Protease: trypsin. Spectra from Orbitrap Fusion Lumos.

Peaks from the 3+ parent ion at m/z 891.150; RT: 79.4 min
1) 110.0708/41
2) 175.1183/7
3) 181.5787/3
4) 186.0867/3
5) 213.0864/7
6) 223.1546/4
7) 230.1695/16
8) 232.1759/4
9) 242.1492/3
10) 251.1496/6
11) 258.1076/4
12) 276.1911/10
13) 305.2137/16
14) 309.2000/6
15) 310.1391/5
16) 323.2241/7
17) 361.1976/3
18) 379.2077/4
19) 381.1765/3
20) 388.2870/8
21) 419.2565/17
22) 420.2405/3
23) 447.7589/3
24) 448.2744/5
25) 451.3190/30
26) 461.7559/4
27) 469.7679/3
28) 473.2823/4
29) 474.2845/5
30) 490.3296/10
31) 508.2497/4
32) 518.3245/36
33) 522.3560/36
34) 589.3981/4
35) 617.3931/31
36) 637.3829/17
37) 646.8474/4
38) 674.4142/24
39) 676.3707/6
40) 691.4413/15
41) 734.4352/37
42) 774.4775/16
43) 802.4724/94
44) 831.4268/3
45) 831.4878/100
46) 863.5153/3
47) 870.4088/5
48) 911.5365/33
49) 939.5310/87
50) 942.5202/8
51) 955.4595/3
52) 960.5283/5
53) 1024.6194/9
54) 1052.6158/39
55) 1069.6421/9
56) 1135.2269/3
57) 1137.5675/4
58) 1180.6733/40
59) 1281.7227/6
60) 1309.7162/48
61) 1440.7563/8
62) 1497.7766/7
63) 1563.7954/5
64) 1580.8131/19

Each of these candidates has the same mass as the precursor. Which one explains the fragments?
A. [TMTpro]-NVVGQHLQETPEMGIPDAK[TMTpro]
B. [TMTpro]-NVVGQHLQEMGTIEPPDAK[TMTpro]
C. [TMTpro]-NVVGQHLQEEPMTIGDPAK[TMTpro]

Best fit: B

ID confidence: 99%
What each peak is:
451.3190 → y1
522.3560 → y2
637.3829 → y3
734.4352 → y4
831.4878 → y5
960.5283 → y6
419.2565 → b1
518.3245 → b2
617.3931 → b3
674.4142 → b4
802.4724 → b5
939.5310 → b6
1052.6158 → b7
1180.6733 → b8
1309.7162 → b9
1440.7563 → b10
1497.7766 → b11
942.5202 → y6-H2O
461.7559 → b6-NH3++
646.8474 → b9-NH3++
1580.8131 → b12-H2O
490.3296 → a2
589.3981 → a3
774.4775 → a5
911.5365 → a6
1024.6194 → a7
1281.7227 → a9
186.0867 → int GQ
213.0864 → int PD
223.1546 → int HL-CO
242.1492 → int LQ
251.1496 → int HL
258.1076 → int QE
310.1391 → int PPD
379.2077 → int QHL
381.1765 → int PPDA
508.2497 → int HLQE
110.0708 → imm. H
305.2137 → intact tag